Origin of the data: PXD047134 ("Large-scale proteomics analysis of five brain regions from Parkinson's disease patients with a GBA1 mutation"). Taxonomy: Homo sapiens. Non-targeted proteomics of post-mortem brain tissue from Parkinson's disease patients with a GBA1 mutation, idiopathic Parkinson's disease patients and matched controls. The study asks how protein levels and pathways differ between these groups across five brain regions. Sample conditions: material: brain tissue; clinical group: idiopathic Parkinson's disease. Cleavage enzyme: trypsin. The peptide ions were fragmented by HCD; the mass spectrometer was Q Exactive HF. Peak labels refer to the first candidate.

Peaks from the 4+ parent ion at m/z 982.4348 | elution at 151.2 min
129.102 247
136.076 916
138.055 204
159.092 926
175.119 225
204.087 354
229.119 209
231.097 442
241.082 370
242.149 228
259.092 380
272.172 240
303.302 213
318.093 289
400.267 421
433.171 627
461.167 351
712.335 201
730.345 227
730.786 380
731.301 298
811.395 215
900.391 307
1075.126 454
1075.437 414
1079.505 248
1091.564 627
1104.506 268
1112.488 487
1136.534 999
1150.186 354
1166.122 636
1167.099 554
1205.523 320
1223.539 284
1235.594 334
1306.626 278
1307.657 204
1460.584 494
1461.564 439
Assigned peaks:
  136.08 Imm-Y
  159.09 Imm-W
  175.12 y1
  231.10 a2
  241.08 b2-H2O
  259.09 b2
  272.17 y2
  318.09 internal DDS
  400.27 y3
  461.17 b4-H2O
  1104.51 y18++
  1112.49 y28+++
  1150.19 y29+++
  1205.52 y20++
  1223.54 y31+++
Interpretation: EEGYILDDSHC(cam)VVSDSEAYHLGQEETDWFDKPR (confidence 90%)
Calculated mass: 3925.7013 Da
Explained intensity: 40%
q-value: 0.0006
Precursor neutral mass: 3925.710 Da
Order not fixed by the main ion series: G3-Y4, L6-V13, S14-D15, S16-D30